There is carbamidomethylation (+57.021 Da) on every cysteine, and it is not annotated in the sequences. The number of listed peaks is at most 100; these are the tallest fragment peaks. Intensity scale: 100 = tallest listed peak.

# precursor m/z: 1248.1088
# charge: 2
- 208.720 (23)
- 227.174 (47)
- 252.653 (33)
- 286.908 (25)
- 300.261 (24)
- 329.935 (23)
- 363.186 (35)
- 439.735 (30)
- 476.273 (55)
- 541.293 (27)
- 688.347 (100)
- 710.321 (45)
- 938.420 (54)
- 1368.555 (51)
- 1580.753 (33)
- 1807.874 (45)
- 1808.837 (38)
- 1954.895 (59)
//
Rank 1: IIENAPYDSVEDVLNIPDLSEK plus a sodium ion in place of a proton (+21.982 Da), site not determined (0.40)
Peak labels: 227.174 (b2) | 363.186 (y3) | 476.273 (y4) | 541.293 (b5) | 688.347 (y6) | 938.420 (b8) | 1580.753 (b14) | 1807.874 (b16) | 1954.895 (y17)

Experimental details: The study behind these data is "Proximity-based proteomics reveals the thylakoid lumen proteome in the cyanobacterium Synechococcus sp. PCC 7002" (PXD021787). Species in the dataset: Synechococcus sp. and Picosynechococcus sp. PCC 7002. Recorded for this sample: strain: PCC 7002; material: cells; medium: A+ medium, 37 °C, continuous light; treatment: biotin-phenol 2.5 mM 30 min then H2O2 10 mM 1 min (APEX2 labelling); extract: streptavidin enrichment of biotinylated proteins, on-bead trypsin digest. The protease here was trypsin. Which instrument? Q Exactive HF-X. Charge deconvolution was applied to those fragments whose charge was readable.